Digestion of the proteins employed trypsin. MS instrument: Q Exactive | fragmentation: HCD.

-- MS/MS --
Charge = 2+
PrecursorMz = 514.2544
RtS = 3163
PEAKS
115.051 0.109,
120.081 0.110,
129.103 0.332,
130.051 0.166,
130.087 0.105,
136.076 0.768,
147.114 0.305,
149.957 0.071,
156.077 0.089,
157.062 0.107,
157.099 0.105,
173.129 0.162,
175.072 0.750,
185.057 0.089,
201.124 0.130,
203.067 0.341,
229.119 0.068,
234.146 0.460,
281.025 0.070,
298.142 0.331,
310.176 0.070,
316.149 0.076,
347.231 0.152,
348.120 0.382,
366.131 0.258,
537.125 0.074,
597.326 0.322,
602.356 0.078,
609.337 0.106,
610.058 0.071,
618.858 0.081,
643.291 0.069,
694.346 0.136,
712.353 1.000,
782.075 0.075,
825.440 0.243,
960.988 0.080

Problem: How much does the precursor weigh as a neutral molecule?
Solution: Evaluating 2 × (m/z − 1.00728) gives 1026.494 Da.

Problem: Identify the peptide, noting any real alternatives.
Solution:
1. DSIDSYLSK - 99%

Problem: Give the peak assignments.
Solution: {"y6": 712.353, "imm(Y)": 136.076, "a2": 175.072, "y2": 234.146, "internal-DSY-H2O": 348.120, "b2": 203.067, "y1-H2O": 129.103, "b3-H2O": 298.142, "y5": 597.326, "y1": 147.114, "internal-DSY": 366.131, "y7": 825.440, "internal-SI-CO": 173.129, "y3": 347.231, "y6-H2O": 694.346, "internal-SI": 201.124, "y1-NH3": 130.087, "b2-H2O": 185.057, "b3": 316.149, "internal-ID": 229.119}